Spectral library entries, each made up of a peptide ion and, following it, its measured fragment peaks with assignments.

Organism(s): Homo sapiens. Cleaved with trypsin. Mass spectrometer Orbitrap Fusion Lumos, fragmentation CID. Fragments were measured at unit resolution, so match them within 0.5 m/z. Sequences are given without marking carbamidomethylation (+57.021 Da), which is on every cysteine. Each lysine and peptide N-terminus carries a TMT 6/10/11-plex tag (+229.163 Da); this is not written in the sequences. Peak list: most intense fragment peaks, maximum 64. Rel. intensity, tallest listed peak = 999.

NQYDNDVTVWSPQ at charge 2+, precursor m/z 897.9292
1553.9 ... 47; 1552.8 ... 909; 1551.8 ... 120 <b11>; 1534.9 ... 33 <b11-NH3>; 1467.8 ... 17; 1465.8 ... 999;
1464.9 ... 237 <b10>; 1280.7 ... 51; 1279.7 ... 748; 1278.7 ... 337 <b9>; 1261.7 ... 24 <b9-NH3>; 1260.6 ... 23 <b9-H2O>;
1180.7 ... 112; 1179.7 ... 55 <b8>; 1084.1 ... 35; 1079.6 ... 179; 1078.6 ... 132 <b7>; 889.6 ... 69;
886.9 ... 20; 883.1 ... 23; 881.8 ... 66; 880.6 ... 132; 877.1 ... 22; 874.5 ... 38;
873.9 ... 36; 871.5 ... 24; 870.6 ... 72; 869.4 ... 29; 868.4 ... 17; 866.4 ... 22;
865.6 ... 45; 863.4 ... 28; 862.5 ... 19; 841.3 ... 21; 840.6 ... 17; 825.4 ... 21;
816.4 ... 42 <y7>; 807.9 ... 17; 799.5 ... 254 <y7-NH3>; 776.9 ... 105; 751.6 ... 18; 750.5 ... 20 <b4>;
733.3 ... 77 <b4-NH3>; 718.4 ... 89; 717.4 ... 112 <y6>; 686.3 ... 22; 653.3 ... 73; 640.4 ... 23;
636.4 ... 40; 635.4 ... 19 <b3>; 631.2 ... 115; 617.3 ... 36; 616.3 ... 48 <y5>; 581.6 ... 26;
523.3 ... 22; 518.3 ... 113 <y4 iso1>; 517.3 ... 256 <y4>; 500.3 ... 39; 499.3 ... 41 <y4-H2O>; 490.2 ... 25;
457.3 ... 21; 376.2 ... 20; 332.2 ... 73; 331.2 ... 314 <y3>
Reliability: confident, 99%